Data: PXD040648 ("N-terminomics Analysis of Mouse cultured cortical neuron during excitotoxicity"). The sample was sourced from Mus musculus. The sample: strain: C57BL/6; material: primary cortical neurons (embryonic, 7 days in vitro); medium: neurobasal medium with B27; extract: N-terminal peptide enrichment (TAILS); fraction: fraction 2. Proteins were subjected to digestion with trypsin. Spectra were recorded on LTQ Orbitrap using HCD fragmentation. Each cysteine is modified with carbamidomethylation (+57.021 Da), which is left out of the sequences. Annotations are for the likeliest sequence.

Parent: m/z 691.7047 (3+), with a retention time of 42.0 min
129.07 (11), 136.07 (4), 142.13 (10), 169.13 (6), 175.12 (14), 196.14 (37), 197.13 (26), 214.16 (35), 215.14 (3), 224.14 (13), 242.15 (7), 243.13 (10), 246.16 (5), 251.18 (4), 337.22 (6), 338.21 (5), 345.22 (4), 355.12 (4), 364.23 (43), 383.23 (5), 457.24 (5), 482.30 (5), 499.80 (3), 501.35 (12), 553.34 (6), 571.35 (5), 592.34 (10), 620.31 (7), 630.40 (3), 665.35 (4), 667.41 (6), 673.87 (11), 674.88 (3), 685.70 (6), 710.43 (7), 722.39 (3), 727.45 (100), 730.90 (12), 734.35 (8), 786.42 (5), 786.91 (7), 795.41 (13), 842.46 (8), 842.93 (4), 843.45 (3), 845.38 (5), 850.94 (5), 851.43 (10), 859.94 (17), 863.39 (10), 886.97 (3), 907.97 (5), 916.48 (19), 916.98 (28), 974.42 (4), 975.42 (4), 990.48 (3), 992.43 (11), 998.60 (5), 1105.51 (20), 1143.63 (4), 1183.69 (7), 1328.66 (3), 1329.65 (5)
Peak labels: 175.12: y(1); 246.16: y(2); 345.22: y(3); 501.35: y(4); 251.18: y(4)++; 630.40: y(5); 727.45: y(6); 364.23: y(6)++; 998.60: y(8); 499.80: y(8)++; 1183.69: y(10); 592.34: y(10)++; 673.87: y(11)++; 730.90: y(12)++; 795.41: y(13)++; 859.94: y(14)++; 916.48: y(15)++; 242.15: b(2); 710.43: y(6)-NH3; 722.39: y(12)-NH3++; 786.42: y(13)-H2O++; 786.91: y(13)-NH3++; 850.94: y(14)-H2O++; 851.43: y(14)-NH3++; 907.97: y(15)-NH3++; 224.14: b(2)-H2O; 337.22: b(3)-H2O; 338.21: b(3)-NH3; 1328.66: b(11)-H2O; 214.16: a(2); 685.70: precursor-H2O+++; 215.14: int(LE-CO); 243.13: int(LE); 383.23: int(PEK(me2)); 457.24: int(GQK(me2)D); 482.30: int(PEK(me2)V); 553.34: int(PEK(me2)VA); 136.07: Imm-Y; 916.98: y(15)++ M+1
Interpretation: QILEENYGQK(me2)DPEK(me2)VAR - 90%
Theoretical neutral mass: 2072.0902 Da
Error: +1.0 ppm
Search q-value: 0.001
Protein's organism: Mus musculus
Neutral mass: 2072.092 Da
Stretches of unproven order: Q1-I2, G8-Q9, K10-D11